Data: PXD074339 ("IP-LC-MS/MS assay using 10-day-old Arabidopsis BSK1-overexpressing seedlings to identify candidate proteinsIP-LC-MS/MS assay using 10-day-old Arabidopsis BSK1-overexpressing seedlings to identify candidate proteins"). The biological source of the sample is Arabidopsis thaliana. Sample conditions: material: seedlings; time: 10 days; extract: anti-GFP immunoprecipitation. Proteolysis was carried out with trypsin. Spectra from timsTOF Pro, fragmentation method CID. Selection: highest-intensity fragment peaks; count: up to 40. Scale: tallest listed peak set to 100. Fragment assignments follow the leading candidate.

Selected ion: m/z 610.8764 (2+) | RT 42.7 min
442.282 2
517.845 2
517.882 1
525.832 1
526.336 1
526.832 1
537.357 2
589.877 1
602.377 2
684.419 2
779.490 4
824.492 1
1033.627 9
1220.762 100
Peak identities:
mz,ion
442.282,y(4)
525.832,y(9)++
537.357,b(5)
779.490,b(7)
1033.627,y(9)-NH3
526.336,y(9)++ iso1
526.832,y(9)++ iso2
Rank 1: GIPLRIEIGPR
P(correct): 0.90
PTMs: none
Elemental formula: C55H97N17O14
Monoisotopic mass: 1219.7401 Da
Error: -1.5 ppm
Share of listed intensity explained: 15%
Backbone bonds with an ion: 3 of 10
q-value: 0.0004
Neutral mass: 1219.738 Da